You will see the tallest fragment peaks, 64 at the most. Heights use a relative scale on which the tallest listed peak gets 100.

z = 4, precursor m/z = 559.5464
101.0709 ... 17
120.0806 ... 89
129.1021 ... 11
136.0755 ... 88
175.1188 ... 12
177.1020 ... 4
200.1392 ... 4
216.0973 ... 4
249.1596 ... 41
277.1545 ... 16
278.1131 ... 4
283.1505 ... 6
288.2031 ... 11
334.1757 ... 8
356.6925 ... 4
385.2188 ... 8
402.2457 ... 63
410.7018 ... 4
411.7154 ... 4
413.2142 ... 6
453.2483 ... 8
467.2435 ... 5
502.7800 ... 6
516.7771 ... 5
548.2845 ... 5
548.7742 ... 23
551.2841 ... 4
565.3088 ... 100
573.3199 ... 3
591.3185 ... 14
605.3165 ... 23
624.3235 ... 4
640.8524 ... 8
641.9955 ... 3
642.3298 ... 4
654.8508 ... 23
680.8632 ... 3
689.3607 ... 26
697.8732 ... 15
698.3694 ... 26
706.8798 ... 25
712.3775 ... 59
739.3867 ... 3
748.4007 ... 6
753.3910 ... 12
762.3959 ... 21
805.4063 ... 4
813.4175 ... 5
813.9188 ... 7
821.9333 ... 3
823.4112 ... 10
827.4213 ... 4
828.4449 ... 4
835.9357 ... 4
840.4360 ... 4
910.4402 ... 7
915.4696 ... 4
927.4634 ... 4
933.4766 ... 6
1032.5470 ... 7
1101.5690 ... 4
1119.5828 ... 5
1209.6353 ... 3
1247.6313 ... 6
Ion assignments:
m/z 175.12: y1
m/z 288.20: y2
m/z 402.25: y3
m/z 565.31: y4
m/z 712.38: y5
m/z 356.69: y5^2+
m/z 840.44: y6
m/z 927.46: y7
m/z 813.92: y13^2+
m/z 277.15: b2
m/z 334.18: b3
m/z 413.21: b7^2+
m/z 548.77: b9^2+
m/z 1209.64: b10
m/z 605.32: b10^2+
m/z 654.85: b11^2+
m/z 698.37: b12^2+
m/z 762.40: b13^2+
m/z 835.94: b14^2+
m/z 385.22: y3-17
m/z 548.28: y4-17
m/z 823.41: y6-17
m/z 910.44: y7-17
m/z 805.41: y13-17^2+
m/z 689.36: b12-18^2+
m/z 753.39: b13-18^2+
m/z 827.42: b14-17^2+
m/z 249.16: a2
m/z 216.10: SQ internal
m/z 278.11: YN internal
m/z 101.07: imm(Q)
m/z 120.08: imm(F)
m/z 136.08: imm(Y)
Likeliest peptide: YLGFKTDRDIVSQFYNIR [secure]
Molecular formula: C103H155N27O29
Precursor mass error: +3.6 ppm
Bonds covered: 13 of 17
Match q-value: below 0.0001
Taxon: Akkermansia muciniphila
Order not shown by the fragments: Y1-L2, F4-K5, T6-D7, R8-D9

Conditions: organism=Akkermansia muciniphila ATCC BAA-835. Sample details: strain: MucT (ATCC BAA-835); material: cells; medium: basal medium; treatment: vehicle control; time: 21 h. Peptides were generated by digestion with trypsin. Acquisition details: instrument Orbitrap Exploris 480, fragmentation HCD.